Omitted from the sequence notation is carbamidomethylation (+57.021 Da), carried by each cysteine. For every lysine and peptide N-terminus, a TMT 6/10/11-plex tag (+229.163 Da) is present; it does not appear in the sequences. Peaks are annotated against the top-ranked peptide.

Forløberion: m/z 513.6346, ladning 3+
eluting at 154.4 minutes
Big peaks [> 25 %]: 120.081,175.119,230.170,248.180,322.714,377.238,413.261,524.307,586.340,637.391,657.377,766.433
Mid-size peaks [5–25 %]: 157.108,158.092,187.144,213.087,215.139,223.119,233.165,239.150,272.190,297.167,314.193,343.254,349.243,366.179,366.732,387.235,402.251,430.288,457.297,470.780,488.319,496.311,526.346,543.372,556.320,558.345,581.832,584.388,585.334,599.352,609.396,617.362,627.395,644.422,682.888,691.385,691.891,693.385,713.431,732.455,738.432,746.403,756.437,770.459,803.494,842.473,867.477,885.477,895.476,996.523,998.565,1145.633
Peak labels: 175.119 (y(1) +R), 430.288 (y(3) +VR), 543.372 (y(4) +L), 272.190 (y(4)(2+)), 644.422 (y(5) +T), 322.714 (y(5)(2+)), 387.235 (y(6)(2+) +E), 581.832 (y(9)(2+) +FLE), 377.238 (b(1) +F), 524.307 (b(2) +F), 637.391 (b(3) +L), 766.433 (b(4) +E), 895.476 (b(5) +E), 996.523 (b(6) +T), 682.888 (b(9)(2+) +LVR), 157.108 (y(1)-H2O), 158.092 (y(1)-NH3), 314.193 (y(2)-NH3), 413.261 (y(3)-NH3), 526.346 (y(4)-NH3), 627.395 (y(5)-NH3), 756.437 (y(6)-NH3), 885.477 (y(7)-NH3), 998.565 (y(8)-NH3), 1145.633 (y(9)-NH3), 349.243 (a(1)), 496.311 (a(2)), 609.396 (a(3)), 867.477 (a(5)), 187.144 (internal-TL-CO), 215.139 (internal-TL), 120.081 (imm F), 230.170 (tag ion)
Putative peptide: FFLEETLVRR, 0.99
PTMs: only the fixed ones
Formula: C69[13C]4H116N17[15N]O18
Monoisotopic mass: 1537.8820 Da
Error: +0.0 ppm
Share of listed intensity explained: 69%
Bonds covered: 8 of 9
Protein's organism: Homo sapiens
Order not shown by the fragments: V8-R9

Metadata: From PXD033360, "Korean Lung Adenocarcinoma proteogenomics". The sample was taken from Homo sapiens. The digest was prepared with trypsin. MS/MS on Q Exactive, fragmentation by HCD.